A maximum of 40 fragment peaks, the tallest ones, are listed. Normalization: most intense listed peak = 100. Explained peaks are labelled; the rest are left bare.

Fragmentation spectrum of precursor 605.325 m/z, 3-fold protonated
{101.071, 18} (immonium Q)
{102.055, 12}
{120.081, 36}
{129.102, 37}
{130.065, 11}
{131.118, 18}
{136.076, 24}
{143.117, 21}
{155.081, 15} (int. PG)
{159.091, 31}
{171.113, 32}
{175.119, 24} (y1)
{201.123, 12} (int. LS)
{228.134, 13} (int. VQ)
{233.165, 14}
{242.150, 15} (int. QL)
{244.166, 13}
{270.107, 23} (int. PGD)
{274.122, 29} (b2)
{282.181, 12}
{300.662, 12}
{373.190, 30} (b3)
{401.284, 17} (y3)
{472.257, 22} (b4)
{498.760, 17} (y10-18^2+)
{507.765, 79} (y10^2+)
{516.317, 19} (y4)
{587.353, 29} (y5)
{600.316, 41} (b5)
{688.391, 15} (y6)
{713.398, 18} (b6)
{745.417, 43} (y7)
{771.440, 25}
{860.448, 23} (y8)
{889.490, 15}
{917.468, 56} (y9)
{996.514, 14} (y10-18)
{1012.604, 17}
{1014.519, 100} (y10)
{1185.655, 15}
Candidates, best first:
1) LC[Carbamidomethyl]VVQLSPGDGTADIIR (confidence 90%)
Mods: carbamidomethylation on C2
Bond coverage: 14 of 16
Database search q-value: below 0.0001

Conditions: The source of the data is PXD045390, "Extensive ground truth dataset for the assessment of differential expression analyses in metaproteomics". Enzyme used for proteolysis: trypsin. Acquisition details: instrument Orbitrap Exploris 480, fragmentation HCD.